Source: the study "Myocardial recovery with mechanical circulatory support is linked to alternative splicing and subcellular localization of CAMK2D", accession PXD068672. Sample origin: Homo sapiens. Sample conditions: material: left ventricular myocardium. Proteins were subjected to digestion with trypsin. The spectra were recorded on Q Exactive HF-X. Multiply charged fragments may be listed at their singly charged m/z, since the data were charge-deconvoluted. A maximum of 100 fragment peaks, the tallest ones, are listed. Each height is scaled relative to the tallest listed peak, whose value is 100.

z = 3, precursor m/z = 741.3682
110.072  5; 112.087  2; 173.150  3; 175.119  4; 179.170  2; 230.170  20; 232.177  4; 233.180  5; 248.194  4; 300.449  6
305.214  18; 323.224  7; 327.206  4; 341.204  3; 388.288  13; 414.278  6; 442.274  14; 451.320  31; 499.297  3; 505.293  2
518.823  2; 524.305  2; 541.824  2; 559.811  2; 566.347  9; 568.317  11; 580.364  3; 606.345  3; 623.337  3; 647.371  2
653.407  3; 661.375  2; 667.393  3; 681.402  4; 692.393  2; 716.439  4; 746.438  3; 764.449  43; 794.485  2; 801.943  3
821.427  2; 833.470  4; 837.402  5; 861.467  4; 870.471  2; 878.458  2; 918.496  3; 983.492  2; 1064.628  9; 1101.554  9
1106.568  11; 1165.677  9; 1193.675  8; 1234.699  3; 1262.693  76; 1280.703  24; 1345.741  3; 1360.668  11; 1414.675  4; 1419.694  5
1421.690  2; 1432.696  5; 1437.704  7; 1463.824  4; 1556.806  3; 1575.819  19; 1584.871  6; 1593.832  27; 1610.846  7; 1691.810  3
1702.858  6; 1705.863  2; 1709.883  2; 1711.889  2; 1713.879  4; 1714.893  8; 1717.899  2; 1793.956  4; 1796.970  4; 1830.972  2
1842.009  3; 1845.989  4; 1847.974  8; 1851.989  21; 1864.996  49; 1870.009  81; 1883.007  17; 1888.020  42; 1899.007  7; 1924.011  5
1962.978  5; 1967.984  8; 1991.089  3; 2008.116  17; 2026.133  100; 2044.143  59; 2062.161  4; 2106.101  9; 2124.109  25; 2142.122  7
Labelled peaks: 451.320 y(1) +K(tmtpro); 566.347 y(2) +D; 667.393 y(3) +T; 764.449 y(4) +P; 1556.806 y(10); 442.274 b(1) +(tmtpro)-H; 499.297 b(2) +G; 746.438 y(4)-H2O; 833.470 y(5)-H3PO4; 559.811 y(7)-H3PO4 2+; 1345.741 y(9)-H3PO4; 568.317 b(3)-H3PO4; 681.402 b(4)-H3PO4; 341.204 b(4)-H3PO4 2+; 794.485 b(5)-H3PO4; 1064.628 b(7)-H3PO4; 1193.675 b(8)-H3PO4; 1360.668 b(9)-H3PO4; 837.402 b(12)-H3PO4 2+; 414.278 a(1); 110.072 imm(H); 112.087 imm(R-NH3); 305.214 cleaved tag
First choice: (tmtpro)-HGS(ph)ILNRES(ph)PTDK(tmtpro) (99%)
PTMs: a TMTpro tag on the N-terminus, phosphorylation on S3, phosphorylation on S9 and a TMTpro tag on K13; Explained intensity: 19%; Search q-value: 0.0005; Protein match: Rho guanine nucleotide exchange factor 12 (ARHGEF12, Q9NZN5); Taxon: Homo sapiens; Observed mass: 2221.083 Da; Residues the ladder does not order: I4-S9